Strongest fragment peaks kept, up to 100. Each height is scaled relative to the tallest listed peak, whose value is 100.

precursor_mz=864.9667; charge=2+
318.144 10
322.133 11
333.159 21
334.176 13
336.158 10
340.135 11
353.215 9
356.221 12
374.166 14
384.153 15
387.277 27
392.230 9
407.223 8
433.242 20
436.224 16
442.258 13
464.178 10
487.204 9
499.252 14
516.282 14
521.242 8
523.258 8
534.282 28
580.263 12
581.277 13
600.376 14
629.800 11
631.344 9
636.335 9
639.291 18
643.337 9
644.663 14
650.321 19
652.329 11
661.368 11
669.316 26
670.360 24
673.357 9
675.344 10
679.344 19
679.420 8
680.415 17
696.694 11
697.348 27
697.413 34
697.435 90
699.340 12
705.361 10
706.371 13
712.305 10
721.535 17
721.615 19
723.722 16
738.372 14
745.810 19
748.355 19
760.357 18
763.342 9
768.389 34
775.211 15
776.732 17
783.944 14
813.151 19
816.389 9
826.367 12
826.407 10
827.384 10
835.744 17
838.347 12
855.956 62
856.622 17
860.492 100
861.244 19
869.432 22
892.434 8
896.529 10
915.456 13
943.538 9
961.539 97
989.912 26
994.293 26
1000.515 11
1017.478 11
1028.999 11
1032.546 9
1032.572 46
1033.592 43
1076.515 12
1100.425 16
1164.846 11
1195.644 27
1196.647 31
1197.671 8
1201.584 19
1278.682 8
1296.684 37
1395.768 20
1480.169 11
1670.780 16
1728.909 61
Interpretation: YGLVTYATYPNVLVR
Confidence in the match: firm, 99%
Modified residues: none
Formula: C82H125N19O22
Precursor mass error: -3.4 ppm
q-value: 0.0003
Fragment matches: 334.176 = b3, 387.277 = y3, 433.242 = b4, 516.282 = b5-H2O, 534.282 = b5, 600.376 = y5, 679.344 = b6-H2O, 680.415 = y6-NH3, 697.348 = b6, 697.435 = y6, 768.389 = b7, 855.956 = precursor-H2O(2+), 860.492 = y7, 869.432 = b8, 943.538 = y8-H2O, 961.539 = y8, 1032.572 = y9, 1195.644 = y10, 1196.647 = y10 13C, 1278.682 = y11-H2O, 1296.684 = y11, 1395.768 = y12, 1728.909 = precursor

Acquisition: Proteolysis was carried out with trypsin.